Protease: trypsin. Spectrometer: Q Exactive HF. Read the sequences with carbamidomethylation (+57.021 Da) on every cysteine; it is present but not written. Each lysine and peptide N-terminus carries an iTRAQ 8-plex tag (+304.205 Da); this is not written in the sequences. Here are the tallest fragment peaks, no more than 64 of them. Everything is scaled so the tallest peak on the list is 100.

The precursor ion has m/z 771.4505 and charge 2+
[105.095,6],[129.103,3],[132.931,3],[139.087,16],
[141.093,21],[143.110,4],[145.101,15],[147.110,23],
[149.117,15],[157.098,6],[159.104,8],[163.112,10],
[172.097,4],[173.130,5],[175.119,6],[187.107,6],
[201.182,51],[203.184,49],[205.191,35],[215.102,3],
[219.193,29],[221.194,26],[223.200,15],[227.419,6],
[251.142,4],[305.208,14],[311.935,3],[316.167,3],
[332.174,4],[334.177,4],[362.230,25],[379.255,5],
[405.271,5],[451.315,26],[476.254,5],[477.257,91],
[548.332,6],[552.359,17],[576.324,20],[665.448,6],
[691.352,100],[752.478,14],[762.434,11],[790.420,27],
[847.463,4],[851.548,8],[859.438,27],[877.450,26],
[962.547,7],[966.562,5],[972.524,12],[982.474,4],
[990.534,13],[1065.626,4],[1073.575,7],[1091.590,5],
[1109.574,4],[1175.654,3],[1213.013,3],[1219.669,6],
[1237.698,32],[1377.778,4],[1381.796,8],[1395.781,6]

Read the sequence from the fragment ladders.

From precursor m/z 771.4505 and charge 2+, the neutral mass comes to 1540.886 Da.

The y series goes from the C-terminus, and its starting value is water plus a proton (19.018):
y1 451.315: +432.297 = K(+304.21)
y2 552.359: +101.044 = T
y3 665.448: +113.089 = L/I
y4 752.478: +87.030 = S
y5 851.548: +99.070 = V
y6 966.562: +115.014 = D
y7 1065.626: +99.064 = V
The whole peptide (MH+) lies 476.27 above the last y ion, matching a gap that could be D + G, after taking off the terminal +304.21

With a proton (1.007) as the starting point, the b ladder from the N-terminus reads:
b1 362.230: +361.223 = G with the terminal +304.21
b2 477.257: +115.027 = D
b3 576.324: +99.067 = V
b4 691.352: +115.028 = D
b5 790.420: +99.068 = V
b6 877.450: +87.030 = S
b7 990.534: +113.084 = L/I
b8 1091.590: +101.056 = T
Whole peptide (MH+, less water) minus the last b ion: 432.29 = K(+304.21)

GDVDVSLTK matches; calculated mass 1540.892 Da. The mass differences alone cannot distinguish L from I.

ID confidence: confident, 99%
Ions assigned:
- y1, 451.315
- y2, 552.359
- y3, 665.448
- y4, 752.478
- y5, 851.548
- y6, 966.562
- y7, 1065.626
- b1, 362.230
- b2, 477.257
- b3, 576.324
- b4, 691.352
- b5, 790.420
- b6, 877.450
- b7, 990.534
- b8, 1091.590
- b6-H2O, 859.438
- b7-H2O, 972.524
- b8-H2O, 1073.575
- a3, 548.332
- prec-H2O++, 762.434
- internal VS, 187.107
- internal DV, 215.102
- intact tag, 305.208